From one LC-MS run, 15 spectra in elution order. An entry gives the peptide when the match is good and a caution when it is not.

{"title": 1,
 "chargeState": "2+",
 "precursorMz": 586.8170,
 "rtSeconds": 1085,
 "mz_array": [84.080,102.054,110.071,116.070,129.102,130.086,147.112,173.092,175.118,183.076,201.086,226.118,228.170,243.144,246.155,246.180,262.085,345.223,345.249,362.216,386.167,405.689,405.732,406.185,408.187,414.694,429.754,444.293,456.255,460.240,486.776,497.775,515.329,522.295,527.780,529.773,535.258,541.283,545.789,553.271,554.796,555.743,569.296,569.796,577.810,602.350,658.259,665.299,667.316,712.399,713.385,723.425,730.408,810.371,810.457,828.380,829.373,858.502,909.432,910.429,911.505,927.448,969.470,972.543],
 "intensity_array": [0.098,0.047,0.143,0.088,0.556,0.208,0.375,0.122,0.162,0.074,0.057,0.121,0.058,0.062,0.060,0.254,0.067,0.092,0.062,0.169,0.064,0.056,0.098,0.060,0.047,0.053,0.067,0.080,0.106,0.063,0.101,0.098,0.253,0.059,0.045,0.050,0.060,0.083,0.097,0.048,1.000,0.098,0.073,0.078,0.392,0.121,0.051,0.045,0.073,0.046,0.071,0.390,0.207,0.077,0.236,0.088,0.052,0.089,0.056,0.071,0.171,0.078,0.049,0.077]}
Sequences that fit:
* EANKQNE(me)VVK (90%)
Fragment assignments: y1-H2O (129.10), p-H2O(2+) (577.81), y1 (147.11), y2 (246.18), y1-NH3 (130.09), y6 (730.41), a2 (173.09), y5 (602.35), y8(2+) (486.78), K-NH3 immonium (84.08), y7 (858.50), b7 (828.38), b8 (927.45), b7-H2O (810.37), y8 (972.54), b2-H2O (183.08), b6-H2O (667.32), b8-NH3 (910.43), y6-NH3 (713.39), y7(2+) (429.75), int. QNE(me) (386.17), y3 (345.25), b7-NH3(2+) (406.19), y9(2+) (522.30), y2-H2O (228.17), b2 (201.09), b7-H2O(2+) (405.69), b8-H2O (909.43), b7(2+) (414.69), b5-H2O (553.27), a1 (102.05), y6-H2O (712.40)

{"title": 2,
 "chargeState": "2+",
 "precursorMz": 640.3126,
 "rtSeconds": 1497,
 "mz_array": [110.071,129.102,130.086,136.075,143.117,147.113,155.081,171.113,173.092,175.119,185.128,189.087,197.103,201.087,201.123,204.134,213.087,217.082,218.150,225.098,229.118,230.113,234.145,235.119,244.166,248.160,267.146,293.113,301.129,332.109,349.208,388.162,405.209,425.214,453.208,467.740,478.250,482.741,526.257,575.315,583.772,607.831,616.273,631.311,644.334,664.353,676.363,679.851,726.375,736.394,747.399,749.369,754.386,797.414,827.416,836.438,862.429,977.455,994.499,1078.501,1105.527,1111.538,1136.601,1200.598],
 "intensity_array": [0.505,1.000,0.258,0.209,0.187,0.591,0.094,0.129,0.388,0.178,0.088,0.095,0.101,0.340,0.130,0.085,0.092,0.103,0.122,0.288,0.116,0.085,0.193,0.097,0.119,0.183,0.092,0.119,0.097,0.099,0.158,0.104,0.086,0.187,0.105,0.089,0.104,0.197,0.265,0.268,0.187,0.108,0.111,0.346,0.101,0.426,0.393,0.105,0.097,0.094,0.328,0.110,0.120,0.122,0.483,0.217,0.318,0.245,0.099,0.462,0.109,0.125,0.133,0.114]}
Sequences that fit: no reliable match

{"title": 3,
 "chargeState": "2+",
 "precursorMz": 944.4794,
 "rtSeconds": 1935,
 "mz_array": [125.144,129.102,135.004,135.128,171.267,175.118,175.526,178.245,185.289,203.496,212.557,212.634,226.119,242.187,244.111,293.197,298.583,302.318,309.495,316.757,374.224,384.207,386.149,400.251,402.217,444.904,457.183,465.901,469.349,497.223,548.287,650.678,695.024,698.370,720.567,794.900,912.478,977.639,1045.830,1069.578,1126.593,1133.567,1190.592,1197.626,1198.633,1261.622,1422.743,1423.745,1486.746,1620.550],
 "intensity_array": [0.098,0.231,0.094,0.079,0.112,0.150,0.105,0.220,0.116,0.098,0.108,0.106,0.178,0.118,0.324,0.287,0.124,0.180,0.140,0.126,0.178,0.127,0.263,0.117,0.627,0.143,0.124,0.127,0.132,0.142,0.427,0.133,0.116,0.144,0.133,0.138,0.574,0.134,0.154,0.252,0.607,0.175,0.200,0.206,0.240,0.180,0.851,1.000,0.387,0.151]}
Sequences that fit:
* KLC(cam)PQAGPVLM(ox)EPIM(diox)R (40%)
Fragment assignments: y13-CH4SO iso1 (1423.75), y13-CH4SO (1422.74), b3 (402.22), y10-CH4SO (1126.59), p-CH4SO(2+) (912.48), y4 (548.29), y13 (1486.75), int. C(cam)PQ (386.15), y9-CH4SO (1069.58), y11-CH4SO iso1 (1198.63), y11-CH4SO (1197.63), y10 (1190.59), y11 (1261.62), int. AGP (226.12), a3 (374.22), y9 (1133.57), y1 (175.12), b6 (698.37), b3-H2O (384.21), int. C(cam)PQA (457.18), b2 (242.19)

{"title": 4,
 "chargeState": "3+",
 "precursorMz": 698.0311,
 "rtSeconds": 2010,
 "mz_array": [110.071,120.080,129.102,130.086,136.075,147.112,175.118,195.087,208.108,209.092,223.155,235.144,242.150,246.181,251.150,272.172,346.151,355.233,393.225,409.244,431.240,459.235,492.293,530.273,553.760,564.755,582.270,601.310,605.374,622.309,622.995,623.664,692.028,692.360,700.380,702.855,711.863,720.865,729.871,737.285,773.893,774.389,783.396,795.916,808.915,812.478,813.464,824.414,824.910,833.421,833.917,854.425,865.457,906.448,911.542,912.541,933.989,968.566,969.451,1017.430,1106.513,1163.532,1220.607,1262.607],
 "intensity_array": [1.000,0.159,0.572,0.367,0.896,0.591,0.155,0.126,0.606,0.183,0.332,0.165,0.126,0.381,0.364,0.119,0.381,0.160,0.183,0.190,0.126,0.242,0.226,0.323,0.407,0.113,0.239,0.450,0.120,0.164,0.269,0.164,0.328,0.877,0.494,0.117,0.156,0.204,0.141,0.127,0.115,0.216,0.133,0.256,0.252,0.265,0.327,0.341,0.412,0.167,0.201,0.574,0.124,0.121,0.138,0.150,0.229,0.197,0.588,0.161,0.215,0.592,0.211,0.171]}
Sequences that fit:
* QPHLAAVLVGHDGGSE(me)TYVK (75%)
Fragment assignments: H immonium (110.07), Y immonium (136.08), p-NH3(3+) (692.36), b2-H2O (208.11), y11 (1163.53), y1 (147.11), y9 (969.45), y8 (854.43), y1-H2O (129.10), b7-NH3 (700.38), b6-NH3 (601.31), y10(2+) (553.76), b3-NH3 (346.15), y2 (246.18), y1-NH3 (130.09), int. HL (251.15), int. HL-CO (223.16), p-H2O(3+) (692.03), b8-NH3 (813.46), b5-NH3 (530.27), y18(3+) (623.00), b8-H2O (812.48), y16(2+) (808.92), b4-NH3 (459.24), y11(2+) (582.27), y18(2+) (933.99), y10 (1106.51), b17-NH3(2+) (833.92), b10-H2O (968.57), y3 (409.24), b2-NH3 (209.09), int. HLAA (393.23), y12 (1262.61), b17-H2O(2+) (833.42), int. LAAV (355.23), b15-NH3(2+) (711.86), b9-H2O iso1 (912.54), b9-H2O (911.54), b16-NH3(2+) (783.40), int. AAV (242.15), int. GH (195.09), y17(2+) (865.46)

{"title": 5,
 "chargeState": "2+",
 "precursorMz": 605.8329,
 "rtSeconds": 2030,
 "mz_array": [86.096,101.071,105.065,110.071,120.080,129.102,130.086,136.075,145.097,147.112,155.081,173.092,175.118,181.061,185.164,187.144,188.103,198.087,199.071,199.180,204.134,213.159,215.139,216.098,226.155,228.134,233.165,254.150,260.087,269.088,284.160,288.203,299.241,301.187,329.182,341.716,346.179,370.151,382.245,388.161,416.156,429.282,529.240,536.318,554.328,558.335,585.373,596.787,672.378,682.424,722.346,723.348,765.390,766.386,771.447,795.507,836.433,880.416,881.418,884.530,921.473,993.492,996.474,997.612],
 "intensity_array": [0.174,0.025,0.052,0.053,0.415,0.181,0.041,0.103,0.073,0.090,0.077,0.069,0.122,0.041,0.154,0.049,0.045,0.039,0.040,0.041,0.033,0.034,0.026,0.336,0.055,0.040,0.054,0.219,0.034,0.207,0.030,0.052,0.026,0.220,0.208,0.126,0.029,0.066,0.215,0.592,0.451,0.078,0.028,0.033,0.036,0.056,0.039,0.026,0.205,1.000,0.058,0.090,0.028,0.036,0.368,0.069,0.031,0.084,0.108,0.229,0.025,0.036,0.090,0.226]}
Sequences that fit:
* N(-nh3)NGFIPGVKPGK (35%)
* NN(-nh3)GFIPGVKPGK (35%)
The peaks do not settle the modification site.
Fragment assignments (best match): y7 (682.42), a4 (388.16), b4 (416.16), F immonium (120.08), y3 (301.19), int. PGV (254.15), int. PGVK (382.25), b3 (269.09), y1-H2O (129.10), L/I immonium (86.10), y7(2+) (341.72), y1 (147.11), y4 (429.28), y8 (795.51), y1-NH3 (130.09), y6 (585.37), y2 (204.13), int. PGVKPG (536.32), y3-NH3 (284.16), b5 (529.24)

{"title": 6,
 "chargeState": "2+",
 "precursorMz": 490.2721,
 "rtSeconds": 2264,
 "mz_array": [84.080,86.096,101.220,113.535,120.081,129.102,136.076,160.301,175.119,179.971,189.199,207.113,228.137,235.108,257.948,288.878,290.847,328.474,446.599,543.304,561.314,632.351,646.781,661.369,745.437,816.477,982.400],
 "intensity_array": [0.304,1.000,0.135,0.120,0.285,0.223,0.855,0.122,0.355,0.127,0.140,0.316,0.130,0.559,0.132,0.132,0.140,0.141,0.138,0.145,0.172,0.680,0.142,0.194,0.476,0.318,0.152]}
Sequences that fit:
* YAIAW(ox)IAR (70%)
Fragment assignments: L/I immonium (86.10), Y immonium (136.08), y5 (632.35), b2 (235.11), y6 (745.44), y1 (175.12), y7 (816.48), a2 (207.11), y4 (561.31), y4-H2O (543.30)

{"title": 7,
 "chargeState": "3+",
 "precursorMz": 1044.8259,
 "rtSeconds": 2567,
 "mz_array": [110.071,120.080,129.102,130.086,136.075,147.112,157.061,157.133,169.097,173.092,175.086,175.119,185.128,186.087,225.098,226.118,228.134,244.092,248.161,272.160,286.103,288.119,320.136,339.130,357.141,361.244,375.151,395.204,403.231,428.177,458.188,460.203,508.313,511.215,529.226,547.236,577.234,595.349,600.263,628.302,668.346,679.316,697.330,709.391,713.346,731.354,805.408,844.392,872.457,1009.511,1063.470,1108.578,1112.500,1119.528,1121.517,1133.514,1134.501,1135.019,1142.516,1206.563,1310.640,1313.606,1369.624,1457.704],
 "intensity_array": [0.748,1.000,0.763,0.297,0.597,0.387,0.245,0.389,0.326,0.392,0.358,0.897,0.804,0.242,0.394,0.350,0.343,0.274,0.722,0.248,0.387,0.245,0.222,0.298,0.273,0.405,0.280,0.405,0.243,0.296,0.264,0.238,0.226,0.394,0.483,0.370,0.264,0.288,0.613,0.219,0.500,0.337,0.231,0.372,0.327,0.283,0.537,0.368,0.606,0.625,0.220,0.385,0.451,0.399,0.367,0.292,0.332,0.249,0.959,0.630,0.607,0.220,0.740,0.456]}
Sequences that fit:
* IASSEATAVPAHTGESYFSDVHYNSFITK at M+3 (90%)
Fragment assignments: F immonium (120.08), b2 (185.13), y1-H2O (129.10), H immonium (110.07), y2 (248.16), y8 (1009.51), y11 (1310.64), y7 (872.46), Y immonium (136.08), y12 (1457.70), y3 (361.24), a2 (157.13), y1 (147.11), y9 (1108.58), y6 (709.39), b8-H2O (713.35), y1-NH3 (130.09), y5 (595.35), b8 (731.35), int. ASSE (375.15), b3 (272.16), int. SEA (288.12), y4 (508.31)

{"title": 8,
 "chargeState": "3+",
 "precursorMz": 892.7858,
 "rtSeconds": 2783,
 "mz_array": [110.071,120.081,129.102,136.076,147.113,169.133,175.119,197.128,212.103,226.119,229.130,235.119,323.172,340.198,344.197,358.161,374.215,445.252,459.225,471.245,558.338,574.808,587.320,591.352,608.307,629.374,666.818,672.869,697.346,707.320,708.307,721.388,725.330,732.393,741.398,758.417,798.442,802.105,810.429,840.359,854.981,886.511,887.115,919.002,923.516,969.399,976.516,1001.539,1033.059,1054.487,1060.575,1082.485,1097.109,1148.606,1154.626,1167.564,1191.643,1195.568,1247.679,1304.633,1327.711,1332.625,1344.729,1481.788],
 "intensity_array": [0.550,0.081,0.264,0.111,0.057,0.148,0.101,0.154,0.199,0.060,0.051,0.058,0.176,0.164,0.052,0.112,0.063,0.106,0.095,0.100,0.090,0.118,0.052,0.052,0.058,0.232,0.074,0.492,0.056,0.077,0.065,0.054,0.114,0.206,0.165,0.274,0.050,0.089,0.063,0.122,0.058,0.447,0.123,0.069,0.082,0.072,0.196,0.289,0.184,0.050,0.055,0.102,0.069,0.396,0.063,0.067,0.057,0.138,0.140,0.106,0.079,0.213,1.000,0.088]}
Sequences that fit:
* C(pyrocam)EPNKLDELLHPVFDKEALAQAR (70%)
Fragment assignments: y12 (1344.73), H immonium (110.07), y12(2+) (672.87), y8 (886.51), y10 (1148.61), y9 (1001.54), y7 (758.42), y6 (629.37), b11 (1332.63), y13-H2O(2+) (732.39), int. PN (212.10), y17(2+) (976.52), y18(2+) (1033.06), y13(2+) (741.40), int. PNK (340.20), int. PV (197.13), int. PV-CO (169.13), y11 (1247.68), b10 (1195.57), p-NH3(3+) (887.12), b7 (840.36), y10(2+) (574.81), b6 (725.33), int. LDE (358.16), y4 (445.25), a11 (1304.63), b9 (1082.49), y1 (175.12), int. LDEL (471.25), int. PVFD (459.23), y5 (558.34), y21(3+) (802.11), y13 (1481.79), F immonium (120.08), y12-NH3 (1327.71), b6-H2O (707.32), b11(2+) (666.82), b8 (969.40), y16(2+) (919.00), y19(2+) (1097.11), b6-NH3 (708.31), y3 (374.22), int. HP (235.12), int. PVFDK (587.32), int. PVF (344.20), y2-NH3 (229.13), a9 (1054.49)

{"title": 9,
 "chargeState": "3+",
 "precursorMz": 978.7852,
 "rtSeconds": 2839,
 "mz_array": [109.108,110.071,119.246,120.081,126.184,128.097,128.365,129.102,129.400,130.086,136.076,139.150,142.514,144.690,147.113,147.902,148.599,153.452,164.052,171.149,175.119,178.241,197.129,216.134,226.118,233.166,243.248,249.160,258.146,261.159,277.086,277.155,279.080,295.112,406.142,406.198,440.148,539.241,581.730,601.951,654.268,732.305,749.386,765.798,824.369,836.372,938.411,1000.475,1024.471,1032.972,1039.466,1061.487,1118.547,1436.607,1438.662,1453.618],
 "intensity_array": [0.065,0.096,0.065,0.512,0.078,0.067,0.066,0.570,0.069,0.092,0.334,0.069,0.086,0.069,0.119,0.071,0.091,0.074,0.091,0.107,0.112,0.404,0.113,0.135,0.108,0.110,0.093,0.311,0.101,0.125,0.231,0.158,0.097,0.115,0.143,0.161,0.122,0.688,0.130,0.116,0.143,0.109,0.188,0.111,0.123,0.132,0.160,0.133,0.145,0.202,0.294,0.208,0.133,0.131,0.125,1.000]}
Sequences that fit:
* LYEM(ox)FLGPVEASKPW(ox)DTNGIDGC(cam)FR (35%)
Fragment assignments: y12 (1453.62), y4 (539.24), F immonium (120.08), Y immonium (136.08), a2 (249.16), y9 (1039.47), int. EM(ox) (277.09), y19(2+) (1061.49), y18(2+) (1032.97), b6-CH4SO (749.39), b3 (406.20), y8 (938.41), b2 (277.16), y18-NH3(2+) (1024.47), y5 (654.27), int. SK (216.13), y12-NH3 (1436.61), int. FL (261.16), y7 (824.37), int. YEM(ox) (440.15), int. M(ox)F (295.11), int. PV (197.13), y1 (175.12), int. FL-CO (233.17)

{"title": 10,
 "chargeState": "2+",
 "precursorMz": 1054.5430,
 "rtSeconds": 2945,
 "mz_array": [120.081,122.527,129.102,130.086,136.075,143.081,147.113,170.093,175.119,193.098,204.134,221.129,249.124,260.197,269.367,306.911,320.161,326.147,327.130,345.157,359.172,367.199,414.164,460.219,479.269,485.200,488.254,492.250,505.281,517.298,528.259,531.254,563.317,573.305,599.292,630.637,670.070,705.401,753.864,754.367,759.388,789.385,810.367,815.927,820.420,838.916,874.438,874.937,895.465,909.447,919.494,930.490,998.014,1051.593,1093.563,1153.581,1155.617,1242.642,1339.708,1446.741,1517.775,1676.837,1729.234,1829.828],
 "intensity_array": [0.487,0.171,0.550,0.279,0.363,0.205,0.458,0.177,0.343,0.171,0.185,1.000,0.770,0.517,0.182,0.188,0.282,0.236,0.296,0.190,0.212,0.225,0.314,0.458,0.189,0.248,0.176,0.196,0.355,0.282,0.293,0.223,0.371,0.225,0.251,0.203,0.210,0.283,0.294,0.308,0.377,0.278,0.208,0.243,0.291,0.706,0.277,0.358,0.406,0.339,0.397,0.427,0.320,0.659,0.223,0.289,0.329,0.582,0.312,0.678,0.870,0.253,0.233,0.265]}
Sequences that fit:
* TFATGIAGFSHVVDSIC(pam)AIK (75%)
Fragment assignments: a2 (221.13), y14 (1517.78), b2 (249.12), y13 (1446.74), y11 (1242.64), y1-H2O (129.10), y2 (260.20), F immonium (120.08), b5-H2O (460.22), y1 (147.11), y18(2+) (930.49), y8 (919.49), y14(2+) (759.39), y4 (505.28), y10 (1155.62), y7 (820.42), y6 (705.40), b3 (320.16), y1-NH3 (130.09), y15(2+) (815.93), b6-H2O (573.31), int. IC(pam)A (359.17), y4-NH3 (488.25)

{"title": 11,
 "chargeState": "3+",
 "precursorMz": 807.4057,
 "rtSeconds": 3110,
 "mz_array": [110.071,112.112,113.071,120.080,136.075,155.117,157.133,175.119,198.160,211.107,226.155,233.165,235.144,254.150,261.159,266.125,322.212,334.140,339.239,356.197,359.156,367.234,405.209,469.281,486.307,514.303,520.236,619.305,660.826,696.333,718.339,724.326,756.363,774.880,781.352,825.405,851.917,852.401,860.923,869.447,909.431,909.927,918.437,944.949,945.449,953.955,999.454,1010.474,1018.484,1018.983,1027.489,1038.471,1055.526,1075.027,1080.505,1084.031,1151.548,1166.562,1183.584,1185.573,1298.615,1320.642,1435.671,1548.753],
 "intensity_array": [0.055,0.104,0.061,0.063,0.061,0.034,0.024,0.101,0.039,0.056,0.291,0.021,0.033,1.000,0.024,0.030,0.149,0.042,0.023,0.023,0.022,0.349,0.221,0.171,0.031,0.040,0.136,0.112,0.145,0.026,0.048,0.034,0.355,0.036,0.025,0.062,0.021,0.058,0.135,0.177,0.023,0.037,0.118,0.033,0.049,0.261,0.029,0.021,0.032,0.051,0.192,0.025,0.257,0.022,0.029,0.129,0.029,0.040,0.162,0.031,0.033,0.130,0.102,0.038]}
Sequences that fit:
* (+26)-INLFADATLDHQWIHVDTER (85%)
Fragment assignments: b2 (254.15), y6 (756.36), b3 (367.23), a2 (226.16), y16(2+) (953.96), y8 (1055.53), y3 (405.21), y17(2+) (1027.49), y7 (869.45), y9 (1183.58), y10(2+) (660.83), y4 (520.24), y14(2+) (860.92), y10 (1320.64), y18(2+) (1084.03), y15(2+) (918.44), y5 (619.31), a1 (112.11), y11 (1435.67), y1 (175.12), F immonium (120.08), y13(2+) (825.41), H immonium (110.07), y17-NH3(2+) (1018.98), y16-NH3(2+) (945.45), y11(2+) (718.34), int. FAD (334.14), y9-NH3 (1166.56), b4 (514.30), y12 (1548.75), y15-NH3(2+) (909.93), y12(2+) (774.88), y16-H2O(2+) (944.95), y17-H2O(2+) (1018.48), a4 (486.31), int. HQ (266.13), int. LF (261.16), y15-H2O(2+) (909.43), a3 (339.24), int. ADAT (359.16), y18-H2O(2+) (1075.03), y14-H2O(2+) (851.92), int. LF-CO (233.17)

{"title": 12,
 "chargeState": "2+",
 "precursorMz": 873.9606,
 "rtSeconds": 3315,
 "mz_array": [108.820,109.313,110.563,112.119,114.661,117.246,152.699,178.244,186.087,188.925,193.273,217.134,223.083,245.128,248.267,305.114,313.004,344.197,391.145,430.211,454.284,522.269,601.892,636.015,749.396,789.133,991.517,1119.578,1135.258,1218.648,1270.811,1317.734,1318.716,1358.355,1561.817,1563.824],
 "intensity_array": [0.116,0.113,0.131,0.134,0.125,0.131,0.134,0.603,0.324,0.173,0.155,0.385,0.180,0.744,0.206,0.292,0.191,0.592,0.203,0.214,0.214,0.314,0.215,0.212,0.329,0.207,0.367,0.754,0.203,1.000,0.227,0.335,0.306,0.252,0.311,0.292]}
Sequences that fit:
* GQPFVVQELVQGFE(me)R (85%)
Fragment assignments: y10 (1218.65), y9 (1119.58), int. PFV (344.20), y8 (991.52), y11 (1317.73), y6 (749.40), b2 (186.09), y4 (522.27), y13 (1561.82), b4 (430.21)

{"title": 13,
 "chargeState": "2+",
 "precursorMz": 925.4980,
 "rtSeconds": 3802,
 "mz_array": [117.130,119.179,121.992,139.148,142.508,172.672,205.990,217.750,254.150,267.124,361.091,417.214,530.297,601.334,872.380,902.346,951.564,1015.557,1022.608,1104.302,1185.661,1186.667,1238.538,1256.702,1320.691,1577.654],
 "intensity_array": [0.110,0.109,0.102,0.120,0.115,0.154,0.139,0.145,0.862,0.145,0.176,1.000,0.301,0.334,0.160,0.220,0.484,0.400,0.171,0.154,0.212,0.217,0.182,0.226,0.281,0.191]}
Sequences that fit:
* (+26)-INYLAYAPEIAAVM(ox)LR (35%)
Fragment assignments: b3 (417.21), b2 (254.15), y9-CH4SO (951.56), y9 (1015.56), b5 (601.33), b4 (530.30), y12 (1320.69), y12-CH4SO (1256.70), y11-CH4SO iso1 (1186.67), y11-CH4SO (1185.66)

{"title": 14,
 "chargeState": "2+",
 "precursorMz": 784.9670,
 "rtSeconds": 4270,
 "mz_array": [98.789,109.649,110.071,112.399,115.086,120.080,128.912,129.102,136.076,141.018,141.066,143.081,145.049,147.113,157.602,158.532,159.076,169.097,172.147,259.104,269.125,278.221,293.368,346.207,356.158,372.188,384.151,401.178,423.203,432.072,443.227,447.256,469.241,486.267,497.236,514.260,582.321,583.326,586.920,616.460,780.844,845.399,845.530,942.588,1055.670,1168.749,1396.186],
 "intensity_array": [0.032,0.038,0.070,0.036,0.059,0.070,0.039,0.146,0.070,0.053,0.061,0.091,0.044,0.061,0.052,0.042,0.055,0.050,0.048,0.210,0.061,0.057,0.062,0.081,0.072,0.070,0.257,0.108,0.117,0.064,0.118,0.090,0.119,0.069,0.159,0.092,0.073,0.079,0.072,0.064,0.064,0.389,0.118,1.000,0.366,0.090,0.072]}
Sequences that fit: none found

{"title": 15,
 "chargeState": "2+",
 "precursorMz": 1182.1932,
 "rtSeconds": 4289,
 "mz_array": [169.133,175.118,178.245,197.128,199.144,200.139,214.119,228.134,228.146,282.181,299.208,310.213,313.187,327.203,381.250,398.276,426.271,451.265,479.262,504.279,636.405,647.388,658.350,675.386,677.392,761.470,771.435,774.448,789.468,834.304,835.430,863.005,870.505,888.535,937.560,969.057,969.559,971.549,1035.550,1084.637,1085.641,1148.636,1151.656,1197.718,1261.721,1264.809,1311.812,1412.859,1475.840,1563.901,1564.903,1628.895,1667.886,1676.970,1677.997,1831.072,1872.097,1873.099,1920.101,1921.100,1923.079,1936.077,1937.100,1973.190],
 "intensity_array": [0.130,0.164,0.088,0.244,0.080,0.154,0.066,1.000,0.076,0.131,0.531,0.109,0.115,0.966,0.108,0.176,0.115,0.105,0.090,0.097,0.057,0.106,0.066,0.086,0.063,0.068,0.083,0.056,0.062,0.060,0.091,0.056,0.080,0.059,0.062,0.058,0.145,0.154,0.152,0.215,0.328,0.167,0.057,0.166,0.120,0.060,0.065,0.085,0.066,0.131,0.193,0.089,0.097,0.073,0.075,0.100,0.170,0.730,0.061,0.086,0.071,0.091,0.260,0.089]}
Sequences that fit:
* GGIVVPVIH(ox)TLLLTVLAM(ox)SIER (70%)
Fragment assignments: b3 (228.13), b4 (327.20), a4 (299.21), int. VP (197.13), y10-CH4SO (1084.64), y14-CH4SO (1564.90), a5 (398.28), y10 (1148.64), y11-CH4SO (1197.72), y1 (175.12), a3 (200.14), y9-CH4SO (971.55), y9 (1035.55), y17(2+) (969.56), int. VP-CO (169.13), y11 (1261.72), b5 (426.27), int. PVI (310.21), y4 (504.28), y7 (835.43), y14 (1628.90), y18-CH4SO (1973.19), y17-NH3 (1921.10), y7-CH4SO (771.44), int. VV (199.14), y8-CH4SO (870.51), y15-CH4SO (1678.00), y13 (1475.84), y6-CH4SO (658.35), y17-CH4SO(2+) (937.56), y17-H2O (1920.10), b9 (888.54)

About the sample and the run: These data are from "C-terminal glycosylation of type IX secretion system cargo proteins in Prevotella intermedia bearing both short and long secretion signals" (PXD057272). The sample was sourced from Prevotella intermedia ATCC 25611 = DSM 20706. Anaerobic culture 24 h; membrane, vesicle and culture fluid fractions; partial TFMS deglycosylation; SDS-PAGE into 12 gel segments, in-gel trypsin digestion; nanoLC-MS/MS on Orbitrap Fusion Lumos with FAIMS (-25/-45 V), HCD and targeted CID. Conditions of this sample: strain: ATCC 25611; medium: brain-heart infusion and tryptic soy broth with hemin, vitamin K and cysteine; time: 24 h growth. Proteolysis was carried out with trypsin. Measurements were performed with Orbitrap Fusion Lumos as the instrument.